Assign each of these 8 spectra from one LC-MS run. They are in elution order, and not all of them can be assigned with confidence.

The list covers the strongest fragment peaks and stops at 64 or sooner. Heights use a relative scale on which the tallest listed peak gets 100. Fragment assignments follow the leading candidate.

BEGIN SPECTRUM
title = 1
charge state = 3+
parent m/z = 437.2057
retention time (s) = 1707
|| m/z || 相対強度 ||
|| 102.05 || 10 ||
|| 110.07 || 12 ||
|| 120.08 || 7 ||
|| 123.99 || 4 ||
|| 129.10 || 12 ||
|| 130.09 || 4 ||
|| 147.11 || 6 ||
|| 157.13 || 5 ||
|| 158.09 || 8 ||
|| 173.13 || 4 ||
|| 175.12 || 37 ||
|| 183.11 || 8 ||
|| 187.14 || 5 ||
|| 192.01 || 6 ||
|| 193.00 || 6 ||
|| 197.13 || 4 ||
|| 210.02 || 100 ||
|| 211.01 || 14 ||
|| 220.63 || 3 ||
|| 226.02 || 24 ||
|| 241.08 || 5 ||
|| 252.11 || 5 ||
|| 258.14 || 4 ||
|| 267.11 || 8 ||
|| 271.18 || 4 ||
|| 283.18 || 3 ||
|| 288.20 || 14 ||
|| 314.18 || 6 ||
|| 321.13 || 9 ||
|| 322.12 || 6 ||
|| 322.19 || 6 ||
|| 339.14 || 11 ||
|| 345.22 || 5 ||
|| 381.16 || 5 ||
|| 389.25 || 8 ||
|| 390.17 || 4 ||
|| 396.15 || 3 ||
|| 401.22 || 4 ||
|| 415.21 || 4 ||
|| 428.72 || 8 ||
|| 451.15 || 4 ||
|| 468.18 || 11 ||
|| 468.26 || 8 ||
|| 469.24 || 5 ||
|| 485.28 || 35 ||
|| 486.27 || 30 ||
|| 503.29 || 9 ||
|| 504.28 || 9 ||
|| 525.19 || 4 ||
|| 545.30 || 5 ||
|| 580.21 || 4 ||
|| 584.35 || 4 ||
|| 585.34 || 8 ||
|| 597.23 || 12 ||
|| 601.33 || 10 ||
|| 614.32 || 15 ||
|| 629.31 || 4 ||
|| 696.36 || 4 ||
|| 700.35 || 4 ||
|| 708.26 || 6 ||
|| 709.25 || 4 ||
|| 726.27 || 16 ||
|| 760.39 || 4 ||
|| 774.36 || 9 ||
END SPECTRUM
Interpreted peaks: no ion series assigned
Peptide call: no peptide assigned

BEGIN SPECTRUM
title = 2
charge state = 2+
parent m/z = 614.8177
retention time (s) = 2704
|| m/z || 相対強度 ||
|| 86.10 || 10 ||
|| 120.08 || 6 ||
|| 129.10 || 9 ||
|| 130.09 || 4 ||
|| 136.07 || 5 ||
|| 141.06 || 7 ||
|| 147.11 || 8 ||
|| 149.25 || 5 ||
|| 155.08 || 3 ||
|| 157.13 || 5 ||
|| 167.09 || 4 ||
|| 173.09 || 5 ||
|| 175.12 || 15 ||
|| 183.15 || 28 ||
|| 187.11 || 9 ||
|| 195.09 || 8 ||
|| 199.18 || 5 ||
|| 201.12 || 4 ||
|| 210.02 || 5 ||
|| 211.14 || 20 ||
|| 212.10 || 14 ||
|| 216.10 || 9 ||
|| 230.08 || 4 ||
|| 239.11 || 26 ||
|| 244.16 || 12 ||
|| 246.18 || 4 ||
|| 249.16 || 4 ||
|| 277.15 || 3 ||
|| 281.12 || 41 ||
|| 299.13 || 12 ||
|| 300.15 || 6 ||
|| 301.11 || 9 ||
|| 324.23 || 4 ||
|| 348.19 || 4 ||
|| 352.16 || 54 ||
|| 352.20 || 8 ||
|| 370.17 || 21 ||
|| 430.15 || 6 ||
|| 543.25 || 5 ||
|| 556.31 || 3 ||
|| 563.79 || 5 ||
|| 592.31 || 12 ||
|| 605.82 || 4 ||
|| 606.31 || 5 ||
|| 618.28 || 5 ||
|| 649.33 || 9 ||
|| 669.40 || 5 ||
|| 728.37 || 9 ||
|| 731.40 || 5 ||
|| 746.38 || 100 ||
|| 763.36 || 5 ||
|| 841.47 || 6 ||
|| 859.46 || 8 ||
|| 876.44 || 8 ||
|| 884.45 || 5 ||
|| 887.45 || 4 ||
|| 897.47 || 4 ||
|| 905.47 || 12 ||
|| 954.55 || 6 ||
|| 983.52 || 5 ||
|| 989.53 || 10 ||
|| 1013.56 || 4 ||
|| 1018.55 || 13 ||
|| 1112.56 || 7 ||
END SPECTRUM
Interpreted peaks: y1 +K at 147.11, y4 +GSG at 348.19, y6 +PF at 592.31, y7 +G at 649.33, y8 +P at 746.38, y9 +I at 859.46, b2 +(+26.02)-GG at 141.06, b3 +A at 212.10, b4 +S at 299.13, b5 +A at 370.17, y1-18 at 129.10, y1-17 at 130.09, y2-17 at 187.11, y8-18 at 728.37, b4-18 at 281.12, b5-18 at 352.16, parent-18^2 at 605.82, int. PG at 155.08, int. IP-28 at 183.15, int. IP at 211.14, int. GAS at 216.10, int. PGPFGS at 543.25, L/I immonium at 86.10, F immonium at 120.08, parent-18^2+i at 606.31
Peptide call: (+26.02)-GGASAIPGPFGSGK, strong, 90%

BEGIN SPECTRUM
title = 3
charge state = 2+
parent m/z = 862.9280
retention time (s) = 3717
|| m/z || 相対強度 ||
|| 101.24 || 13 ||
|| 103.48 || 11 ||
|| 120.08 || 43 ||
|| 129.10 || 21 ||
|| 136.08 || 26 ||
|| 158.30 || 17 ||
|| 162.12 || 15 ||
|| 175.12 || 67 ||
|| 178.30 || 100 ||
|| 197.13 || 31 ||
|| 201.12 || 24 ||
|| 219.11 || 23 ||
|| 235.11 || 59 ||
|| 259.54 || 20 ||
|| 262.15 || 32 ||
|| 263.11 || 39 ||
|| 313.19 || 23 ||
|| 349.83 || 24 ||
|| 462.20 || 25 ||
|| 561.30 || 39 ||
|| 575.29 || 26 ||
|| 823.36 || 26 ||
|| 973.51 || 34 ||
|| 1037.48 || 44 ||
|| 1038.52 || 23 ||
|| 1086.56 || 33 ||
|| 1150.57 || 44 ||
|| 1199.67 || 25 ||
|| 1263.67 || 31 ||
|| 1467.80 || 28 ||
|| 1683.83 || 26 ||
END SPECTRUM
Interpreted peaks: y1 +R at 175.12, y2 +S at 262.15, y5 +GLE at 561.30, y7 +M(+15.99)D at 823.36, y9 +TL at 1037.48, y10 +L at 1150.57, y11 +L at 1263.67, b2 +M(+31.99)V at 263.11, b4 +AQ at 462.20, b5 +L at 575.29, a2 at 235.11, int. AQL at 313.19
Peptide call: M(+31.99)VAQLLTLM(+15.99)DGLESR, strong, 85%

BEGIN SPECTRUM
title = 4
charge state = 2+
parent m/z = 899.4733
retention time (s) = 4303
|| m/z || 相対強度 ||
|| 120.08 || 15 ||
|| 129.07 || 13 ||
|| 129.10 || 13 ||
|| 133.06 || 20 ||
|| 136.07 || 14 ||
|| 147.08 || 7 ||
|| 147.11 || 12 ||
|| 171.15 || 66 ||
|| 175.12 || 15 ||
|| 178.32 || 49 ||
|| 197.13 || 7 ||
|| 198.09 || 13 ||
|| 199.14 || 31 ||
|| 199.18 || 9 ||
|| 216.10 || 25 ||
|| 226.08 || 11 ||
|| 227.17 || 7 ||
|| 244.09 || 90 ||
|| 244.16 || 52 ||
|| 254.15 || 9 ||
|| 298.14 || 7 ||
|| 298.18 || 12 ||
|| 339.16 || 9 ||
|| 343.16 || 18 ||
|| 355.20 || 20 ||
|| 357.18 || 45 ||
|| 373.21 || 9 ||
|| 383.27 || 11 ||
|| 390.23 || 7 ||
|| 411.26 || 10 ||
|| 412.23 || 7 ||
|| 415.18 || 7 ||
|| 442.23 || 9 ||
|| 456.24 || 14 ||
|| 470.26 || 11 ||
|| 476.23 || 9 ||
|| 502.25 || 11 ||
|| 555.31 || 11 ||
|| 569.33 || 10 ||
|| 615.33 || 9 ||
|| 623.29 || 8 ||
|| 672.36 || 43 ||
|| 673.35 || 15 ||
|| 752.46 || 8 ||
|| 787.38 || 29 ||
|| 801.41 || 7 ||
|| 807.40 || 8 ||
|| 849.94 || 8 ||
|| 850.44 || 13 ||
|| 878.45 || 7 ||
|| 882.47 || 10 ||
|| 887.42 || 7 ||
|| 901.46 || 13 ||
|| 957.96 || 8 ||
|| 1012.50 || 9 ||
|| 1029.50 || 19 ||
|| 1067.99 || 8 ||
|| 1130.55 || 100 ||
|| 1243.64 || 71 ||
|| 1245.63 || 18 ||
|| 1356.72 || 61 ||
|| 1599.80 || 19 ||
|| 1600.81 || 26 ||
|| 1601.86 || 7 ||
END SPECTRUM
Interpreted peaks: y1 +K at 147.11, y2 +P at 244.16, y3 +E at 373.21, y4 +E at 502.25, y5 +L at 615.33, y6 +G at 672.36, y7 +D at 787.38, y9 +EL at 1029.50, y10 +T at 1130.55, y11 +L at 1243.64, y12 +L at 1356.72, y14 +N(+0.98)Q at 1599.80, y15^2 +V at 849.94, b2 +VV at 199.14, b4 +N(+0.98)Q at 442.23, b5 +L at 555.31, y1-18 at 129.10, y3-18 at 355.20, a2 at 171.15, int. LL-28 at 199.18, int. N(+0.98)Q-28 at 216.10, int. LL at 227.17, int. N(+0.98)Q at 244.09, int. VN(+0.98)Q at 343.16, int. N(+0.98)QL at 357.18, int. ELDG at 415.18, int. VN(+0.98)QL at 456.24, int. N(+0.98)QLL at 470.26, y15^2+i at 850.44, y14+i at 1600.81
Peptide call: VVN(+0.98)QLLTELDGLEEPK, moderate, 65%; else VVNQ(+0.98)LLTELDGLEEPK, very weak, 30%

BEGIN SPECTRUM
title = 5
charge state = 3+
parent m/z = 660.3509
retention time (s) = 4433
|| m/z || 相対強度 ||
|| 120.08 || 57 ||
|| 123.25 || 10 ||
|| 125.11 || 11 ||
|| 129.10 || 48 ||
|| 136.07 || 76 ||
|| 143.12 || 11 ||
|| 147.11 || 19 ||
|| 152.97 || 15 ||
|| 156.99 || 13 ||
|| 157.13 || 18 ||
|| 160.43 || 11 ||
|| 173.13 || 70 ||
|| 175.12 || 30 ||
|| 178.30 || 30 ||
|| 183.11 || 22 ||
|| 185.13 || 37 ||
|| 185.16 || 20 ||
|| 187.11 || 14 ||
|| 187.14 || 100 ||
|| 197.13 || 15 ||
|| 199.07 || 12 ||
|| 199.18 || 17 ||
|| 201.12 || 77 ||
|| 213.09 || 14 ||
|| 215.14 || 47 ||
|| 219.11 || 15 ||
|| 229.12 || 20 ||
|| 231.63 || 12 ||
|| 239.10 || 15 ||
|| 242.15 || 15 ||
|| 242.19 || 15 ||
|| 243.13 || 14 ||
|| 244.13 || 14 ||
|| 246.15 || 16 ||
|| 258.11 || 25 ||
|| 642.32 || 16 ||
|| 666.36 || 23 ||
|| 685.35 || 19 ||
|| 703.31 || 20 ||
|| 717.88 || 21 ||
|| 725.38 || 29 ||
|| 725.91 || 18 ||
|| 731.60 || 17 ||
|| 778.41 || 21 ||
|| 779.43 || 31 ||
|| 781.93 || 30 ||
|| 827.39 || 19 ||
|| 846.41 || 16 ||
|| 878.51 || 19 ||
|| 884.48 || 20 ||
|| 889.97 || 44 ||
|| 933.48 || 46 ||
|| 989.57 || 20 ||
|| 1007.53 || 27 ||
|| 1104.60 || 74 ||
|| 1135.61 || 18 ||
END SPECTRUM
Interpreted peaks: y1 +R at 175.12, y5 at 666.36, y6 +L at 779.43, y7 +V at 878.51, y9 +QE at 1135.61, y12^2 +NSL at 725.38, y13^2 +L at 781.93, y15^2 +SE at 889.97, y16^2 +S at 933.48, b2 +LS at 201.12, b2-18 at 183.11, a2 at 173.13, Y immonium at 136.07
Peptide call: LSSELNSLQEVLE(+14.02)GYKR, strong, 85%

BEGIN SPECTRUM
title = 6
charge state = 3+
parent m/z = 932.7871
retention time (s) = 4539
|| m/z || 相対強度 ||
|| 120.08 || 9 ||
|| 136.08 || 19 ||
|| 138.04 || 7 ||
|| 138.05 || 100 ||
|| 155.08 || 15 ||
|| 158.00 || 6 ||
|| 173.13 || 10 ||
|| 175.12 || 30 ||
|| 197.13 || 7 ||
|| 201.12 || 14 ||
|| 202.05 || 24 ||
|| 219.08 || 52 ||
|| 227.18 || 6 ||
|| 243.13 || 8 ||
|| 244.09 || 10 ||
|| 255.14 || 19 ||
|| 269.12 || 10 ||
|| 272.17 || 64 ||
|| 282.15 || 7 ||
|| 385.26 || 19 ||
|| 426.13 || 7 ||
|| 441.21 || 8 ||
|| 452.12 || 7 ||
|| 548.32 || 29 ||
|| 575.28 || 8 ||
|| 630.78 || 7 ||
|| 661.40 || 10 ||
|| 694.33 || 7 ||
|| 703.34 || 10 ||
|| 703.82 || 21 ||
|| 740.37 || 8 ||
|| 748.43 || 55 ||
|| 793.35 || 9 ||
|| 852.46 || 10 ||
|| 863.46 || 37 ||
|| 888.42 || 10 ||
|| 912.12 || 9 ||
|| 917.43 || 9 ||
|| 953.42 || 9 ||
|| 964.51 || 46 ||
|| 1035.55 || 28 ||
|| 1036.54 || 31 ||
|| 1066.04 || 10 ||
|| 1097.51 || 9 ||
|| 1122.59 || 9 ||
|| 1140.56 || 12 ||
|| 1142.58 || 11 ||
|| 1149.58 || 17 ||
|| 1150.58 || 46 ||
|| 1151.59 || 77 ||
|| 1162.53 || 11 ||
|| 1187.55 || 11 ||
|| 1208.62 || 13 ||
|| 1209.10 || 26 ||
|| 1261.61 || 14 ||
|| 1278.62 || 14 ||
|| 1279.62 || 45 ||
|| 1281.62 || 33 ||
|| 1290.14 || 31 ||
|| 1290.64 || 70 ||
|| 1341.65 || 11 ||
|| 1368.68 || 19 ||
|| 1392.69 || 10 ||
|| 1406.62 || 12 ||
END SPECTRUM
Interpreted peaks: y1 +R at 175.12, y2 +P at 272.17, y3 +I at 385.26, y4 +Y at 548.32, y5 +I at 661.40, y6 +S at 748.43, y7 +D at 863.46, y8 +T at 964.51, y9 +A at 1035.55, y10 +N at 1149.58, y11 +E at 1278.62, y20^2 at 1150.58, b2 +AM(+15.99) at 219.08, y2-17 at 255.14, y11-17 at 1261.61, b2-64 at 155.08, b12-18^2 at 694.33, int. M(+15.99)YD at 426.13, Y immonium at 136.08, y9+i at 1036.54
Peptide call: AM(+15.99)YDGIQRPLN(+0.98)EIENATDSIYIPR, weak, 45%; else AM(+15.99)YDGIQ(+0.98)RPLNEIENATDSIYIPR, very weak, 30%; else AM(+15.99)YDGIQRPLNEIEN(+0.98)ATDSIYIPR, very weak, 10%

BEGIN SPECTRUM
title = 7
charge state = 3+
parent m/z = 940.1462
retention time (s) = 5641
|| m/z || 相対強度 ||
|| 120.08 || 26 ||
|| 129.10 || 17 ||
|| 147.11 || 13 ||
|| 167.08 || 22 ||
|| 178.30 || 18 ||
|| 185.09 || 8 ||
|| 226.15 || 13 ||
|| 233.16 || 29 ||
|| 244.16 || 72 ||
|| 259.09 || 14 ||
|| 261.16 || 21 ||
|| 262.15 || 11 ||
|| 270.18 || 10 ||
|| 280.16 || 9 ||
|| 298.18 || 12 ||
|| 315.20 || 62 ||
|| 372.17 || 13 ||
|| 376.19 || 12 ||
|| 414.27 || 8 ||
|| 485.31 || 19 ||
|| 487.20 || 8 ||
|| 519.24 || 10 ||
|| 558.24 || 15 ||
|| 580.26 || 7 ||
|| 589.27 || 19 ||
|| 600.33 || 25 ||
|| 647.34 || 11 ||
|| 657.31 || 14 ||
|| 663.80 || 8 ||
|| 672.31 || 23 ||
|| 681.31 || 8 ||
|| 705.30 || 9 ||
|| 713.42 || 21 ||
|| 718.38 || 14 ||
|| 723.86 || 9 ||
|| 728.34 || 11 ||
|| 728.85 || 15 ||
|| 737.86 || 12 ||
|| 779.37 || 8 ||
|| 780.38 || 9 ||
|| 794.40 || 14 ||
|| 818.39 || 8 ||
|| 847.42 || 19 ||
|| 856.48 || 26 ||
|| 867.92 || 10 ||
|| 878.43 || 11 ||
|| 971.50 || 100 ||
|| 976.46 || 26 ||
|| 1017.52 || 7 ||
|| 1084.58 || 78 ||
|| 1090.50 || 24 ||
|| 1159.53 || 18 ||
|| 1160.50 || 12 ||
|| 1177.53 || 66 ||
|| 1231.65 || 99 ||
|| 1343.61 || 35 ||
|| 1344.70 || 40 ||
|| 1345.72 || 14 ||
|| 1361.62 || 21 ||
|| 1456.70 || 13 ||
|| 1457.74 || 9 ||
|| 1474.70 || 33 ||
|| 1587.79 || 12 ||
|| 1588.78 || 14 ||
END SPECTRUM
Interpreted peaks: y1 +K at 147.11, y2 +P at 244.16, y3 +A at 315.20, y4 +V at 414.27, y5 +A at 485.31, y6 +D at 600.33, y7 +I at 713.42, y8 +E(+14.02) at 856.48, y9 +D at 971.50, y10 +I at 1084.58, y11 +F at 1231.65, b5 at 647.34, b6 +A at 718.38, b7 +E at 847.42, b8 +E at 976.46, b9 +N at 1090.50, b10 +S at 1177.53, b10^2 at 589.27, b12 +PS at 1361.62, b12^2 at 681.31, b13 +I at 1474.70, b13^2 at 737.86, b14 +I at 1587.79, b14^2 at 794.40, b15^2 +F at 867.92, y1-18 at 129.10, y2-18 at 226.15, y3-17 at 298.18, b10-18 at 1159.53, b10-17 at 1160.50, b10-18^2 at 580.26, b12-18 at 1343.61, b12-18^2 at 672.31, b13-18 at 1456.70, b13-18^2 at 728.85, int. SP-18 at 167.08, int. SP at 185.09, int. IF-28 at 233.16, int. EE at 259.09, int. IF at 261.16, int. IDE(+14.02) at 372.17, int. FID at 376.19, int. DE(+14.02)ID at 487.20, F immonium at 120.08, b14+i at 1588.78
Peptide call: KIFEEAEENSPSIIFIDE(+14.02)IDAVAPK, strong, 90%

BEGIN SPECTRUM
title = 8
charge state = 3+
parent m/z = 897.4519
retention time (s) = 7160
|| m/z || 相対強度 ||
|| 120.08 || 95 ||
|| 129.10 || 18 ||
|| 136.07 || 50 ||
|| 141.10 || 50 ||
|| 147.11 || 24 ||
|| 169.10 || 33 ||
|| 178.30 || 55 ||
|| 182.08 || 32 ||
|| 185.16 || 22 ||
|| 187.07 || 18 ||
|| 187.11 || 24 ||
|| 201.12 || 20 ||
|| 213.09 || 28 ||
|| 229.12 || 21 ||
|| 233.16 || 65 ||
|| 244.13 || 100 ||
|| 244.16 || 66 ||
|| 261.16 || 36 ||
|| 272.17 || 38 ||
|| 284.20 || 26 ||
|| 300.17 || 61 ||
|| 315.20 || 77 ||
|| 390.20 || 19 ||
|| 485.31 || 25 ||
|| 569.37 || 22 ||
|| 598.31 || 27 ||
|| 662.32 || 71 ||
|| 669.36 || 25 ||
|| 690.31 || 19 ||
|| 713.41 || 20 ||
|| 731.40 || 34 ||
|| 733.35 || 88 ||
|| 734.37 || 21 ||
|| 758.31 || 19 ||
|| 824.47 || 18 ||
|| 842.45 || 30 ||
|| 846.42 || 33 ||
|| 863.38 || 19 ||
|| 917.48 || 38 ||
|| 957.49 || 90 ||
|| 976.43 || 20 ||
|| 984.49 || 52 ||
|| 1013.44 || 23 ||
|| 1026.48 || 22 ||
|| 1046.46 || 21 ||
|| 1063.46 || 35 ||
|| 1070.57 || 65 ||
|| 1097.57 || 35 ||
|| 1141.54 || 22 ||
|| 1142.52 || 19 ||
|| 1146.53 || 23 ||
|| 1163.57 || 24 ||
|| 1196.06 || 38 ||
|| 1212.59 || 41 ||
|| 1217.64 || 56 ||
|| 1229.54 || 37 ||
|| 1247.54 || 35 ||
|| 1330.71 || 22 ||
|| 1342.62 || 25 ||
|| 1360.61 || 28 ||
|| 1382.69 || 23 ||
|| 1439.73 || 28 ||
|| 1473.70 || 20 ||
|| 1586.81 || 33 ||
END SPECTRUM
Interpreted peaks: y1 +K at 147.11, y2 +P at 244.16, y3 +A at 315.20, y5 +AV at 485.31, y7 +ID at 713.41, y8 +E at 842.45, y9 +D at 957.49, y10 +I at 1070.57, y11 +F at 1217.64, y12 +I at 1330.71, b2 +IF at 261.16, b3 +E at 390.20, b6 +EAE(+14.02) at 733.35, b8 +EN at 976.43, b9 +S at 1063.46, b11 +PS at 1247.54, b12 +I at 1360.61, b13 +I at 1473.70, y1-18 at 129.10, b10-18 at 1142.52, b11-18 at 1229.54, b12-18 at 1342.62, a2 at 233.16, int. AP-28 at 141.10, int. AP at 169.10, int. DA at 187.07, int. SI at 201.12, int. ID at 229.12, F immonium at 120.08
Peptide call: IFEEAE(+14.02)ENSPSIIFIDEIDAVAPK, weak, 40%; else IFEE(+14.02)AEENSPSIIFIDEIDAVAPK, very weak, 35%; else IFEEAEE(+14.02)NSPSIIFIDEIDAVAPK, very weak, 15%

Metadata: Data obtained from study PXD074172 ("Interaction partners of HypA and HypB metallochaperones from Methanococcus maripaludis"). The sample derives from Methanococcus maripaludis. The study identifies proteins that interact with the nickel metallochaperones HypA and HypB in the methanogen Methanococcus maripaludis. Strep-tagged HypA or HypB was overexpressed in M. maripaludis and affinity purified, and co-purifying proteins were identified by LC-MS/MS. Conditions of this sample: material: Strep-Tactin affinity-purified protein complexes. Enzyme used for proteolysis: trypsin. Instrument | Orbitrap Fusion Lumos.